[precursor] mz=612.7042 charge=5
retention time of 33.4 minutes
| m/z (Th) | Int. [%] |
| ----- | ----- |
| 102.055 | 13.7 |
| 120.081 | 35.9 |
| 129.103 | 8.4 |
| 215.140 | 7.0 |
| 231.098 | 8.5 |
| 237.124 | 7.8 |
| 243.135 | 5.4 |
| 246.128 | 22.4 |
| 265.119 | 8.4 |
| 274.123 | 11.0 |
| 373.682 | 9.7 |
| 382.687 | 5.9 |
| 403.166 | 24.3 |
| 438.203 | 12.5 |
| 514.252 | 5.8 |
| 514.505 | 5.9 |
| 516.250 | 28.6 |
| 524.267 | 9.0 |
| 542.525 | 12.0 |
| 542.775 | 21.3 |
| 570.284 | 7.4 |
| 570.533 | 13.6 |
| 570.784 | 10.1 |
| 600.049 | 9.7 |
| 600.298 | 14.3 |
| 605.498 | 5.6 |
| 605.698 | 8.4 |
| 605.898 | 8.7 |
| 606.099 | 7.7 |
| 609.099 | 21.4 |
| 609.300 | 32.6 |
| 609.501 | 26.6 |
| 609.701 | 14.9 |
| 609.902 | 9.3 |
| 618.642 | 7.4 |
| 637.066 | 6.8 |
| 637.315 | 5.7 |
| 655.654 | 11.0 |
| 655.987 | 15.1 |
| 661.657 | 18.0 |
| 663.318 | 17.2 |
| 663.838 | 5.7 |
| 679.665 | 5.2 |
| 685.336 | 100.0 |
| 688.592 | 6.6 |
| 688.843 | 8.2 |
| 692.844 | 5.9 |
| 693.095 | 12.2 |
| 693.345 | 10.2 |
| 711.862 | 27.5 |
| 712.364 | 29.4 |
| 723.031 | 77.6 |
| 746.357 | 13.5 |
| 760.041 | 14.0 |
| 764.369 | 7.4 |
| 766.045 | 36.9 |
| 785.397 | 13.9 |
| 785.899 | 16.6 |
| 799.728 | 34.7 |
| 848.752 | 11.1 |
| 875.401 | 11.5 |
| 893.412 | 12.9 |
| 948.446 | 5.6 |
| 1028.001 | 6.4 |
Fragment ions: 948.446 y7+, 618.642 y14+++, 661.657 y15+++ +E, 685.336 y16+++ +A, 723.031 y17+++ +L, 766.045 y18+++ +E, 799.728 y19+++ +T, 848.752 y20+++ +F, 274.123 b2+ +C[+57.0215]L, 403.166 b3+ +E, 516.250 b4+ +L, 663.318 b5+ +F, 764.369 b6+ +T, 893.412 b7+ +E, 129.103 y1-H2O+, 746.357 b6-H2O+, 875.401 b7-H2O+, 246.128 a2+, 609.099 precursor-H2O^5, 609.300 precursor-NH3^5, 215.140 internal-LE-CO, 231.098 internal-TE, 243.135 internal-LE, 102.055 imm(E), 120.081 imm(F), 609.501 precursor-NH3^5 iso1, 609.701 precursor-NH3^5 iso2, 609.902 precursor-NH3^5 iso3
Proposed peptide: C[+57.0215]LELFTELAEDKENYKKFYEQFSK (fairly high, 90%)
Molecular formula: C140H207N31O44S; Monoisotopic mass: 3058.4634 Da; Error: +6.9 ppm; Share of listed intensity explained: 62%

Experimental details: This one is from Homo sapiens. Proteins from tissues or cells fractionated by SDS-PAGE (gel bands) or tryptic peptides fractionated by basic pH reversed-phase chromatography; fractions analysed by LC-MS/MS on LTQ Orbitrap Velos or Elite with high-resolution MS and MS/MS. Sample details: clinical group: histologically normal; time: fetal; material: ovary; extract: basic reversed-phase peptide fractionation; method: basic reversed-phase fractionation, LTQ Orbitrap Velos; fraction: 01. Proteins were cut into peptides with trypsin. Fragmentation was carried out by HCD.